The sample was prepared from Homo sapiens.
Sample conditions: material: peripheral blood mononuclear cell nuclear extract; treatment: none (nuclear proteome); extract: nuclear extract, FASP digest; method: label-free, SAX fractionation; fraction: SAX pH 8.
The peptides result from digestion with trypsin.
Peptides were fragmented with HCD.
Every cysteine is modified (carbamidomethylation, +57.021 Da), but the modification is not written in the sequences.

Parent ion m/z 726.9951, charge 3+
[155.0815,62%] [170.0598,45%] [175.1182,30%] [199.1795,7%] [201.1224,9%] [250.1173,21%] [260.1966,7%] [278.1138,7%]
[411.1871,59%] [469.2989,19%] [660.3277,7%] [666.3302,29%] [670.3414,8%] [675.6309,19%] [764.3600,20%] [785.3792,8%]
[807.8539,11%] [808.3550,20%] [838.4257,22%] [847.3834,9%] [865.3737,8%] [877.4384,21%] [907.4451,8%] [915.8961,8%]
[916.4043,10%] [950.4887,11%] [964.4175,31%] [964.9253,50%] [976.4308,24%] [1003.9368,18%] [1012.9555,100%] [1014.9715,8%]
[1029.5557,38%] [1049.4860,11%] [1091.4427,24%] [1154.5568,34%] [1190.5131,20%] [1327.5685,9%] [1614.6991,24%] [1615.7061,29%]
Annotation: 175.1182 -> y1, 847.3834 -> y6, 976.4308 -> y7, 1091.4427 -> y8, 1190.5131 -> y9, 1327.5685 -> y10, 1614.6991 -> y13, 807.8539 -> y13^2, 865.3737 -> y14^2, 915.8961 -> y15^2, 964.4175 -> y16^2, 1012.9555 -> y17^2, 675.6309 -> y17^3, 155.0815 -> b2, 670.3414 -> y5-NH3, 1003.9368 -> y17-H2O^2, 411.1871 -> internal PPTN(deam), 808.3550 -> y13^2 M+1, 916.4043 -> y15^2 M+1, 964.9253 -> y16^2 M+1, 1615.7061 -> y13 M+1
Peptide call: GPPPTN(deam)GVMHVDECVEFHR, 0.99
Modified residues: deamidation on N6
Theoretical neutral mass: 2177.9623 Da
Mass error: +0.6 ppm
Matched intensity: 63%
Organism: Homo sapiens
Order taken from the database: G1-P2, G7-M9, C14-H18